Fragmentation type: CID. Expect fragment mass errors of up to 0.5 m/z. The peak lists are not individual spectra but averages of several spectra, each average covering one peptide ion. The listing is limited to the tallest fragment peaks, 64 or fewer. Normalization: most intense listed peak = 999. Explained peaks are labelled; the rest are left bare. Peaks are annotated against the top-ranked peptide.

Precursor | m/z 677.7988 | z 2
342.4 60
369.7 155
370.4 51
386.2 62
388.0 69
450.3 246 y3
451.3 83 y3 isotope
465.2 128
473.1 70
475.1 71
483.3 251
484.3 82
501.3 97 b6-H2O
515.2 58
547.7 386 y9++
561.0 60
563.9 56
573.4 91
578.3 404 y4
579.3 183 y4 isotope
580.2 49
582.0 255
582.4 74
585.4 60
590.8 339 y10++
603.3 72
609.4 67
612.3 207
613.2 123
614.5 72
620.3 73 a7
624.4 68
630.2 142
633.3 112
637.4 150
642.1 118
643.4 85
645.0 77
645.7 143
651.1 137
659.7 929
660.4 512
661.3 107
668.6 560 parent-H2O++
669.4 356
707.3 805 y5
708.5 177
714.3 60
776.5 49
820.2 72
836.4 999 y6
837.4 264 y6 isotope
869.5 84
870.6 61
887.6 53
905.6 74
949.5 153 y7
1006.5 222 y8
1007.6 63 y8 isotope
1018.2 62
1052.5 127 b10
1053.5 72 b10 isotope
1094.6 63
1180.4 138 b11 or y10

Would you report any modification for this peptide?
Yep: oxidation on M10.

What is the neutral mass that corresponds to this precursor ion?
Multiplying (m/z − 1.00728) by 2 gives a neutral mass of 1353.583 Da.

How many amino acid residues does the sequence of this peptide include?
12 residues.

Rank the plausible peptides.
SSSSGLEEQM[+15.9949]QR
Probability: 0.99

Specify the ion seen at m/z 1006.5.
The ion y8 accounts for m/z 1006.5: the last 8 residues (GLEEQMQR), charge 1+.

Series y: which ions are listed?
y3, y4, y5, y6, y7, y8, y9 and y10.

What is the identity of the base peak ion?
At m/z 836.4: y6, corresponding to the last 6 residues (EEQMQR), charge 1+.

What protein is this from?
Structural maintenance of chromosomes protein 3 (psm3, O42649), residues 866 to 877.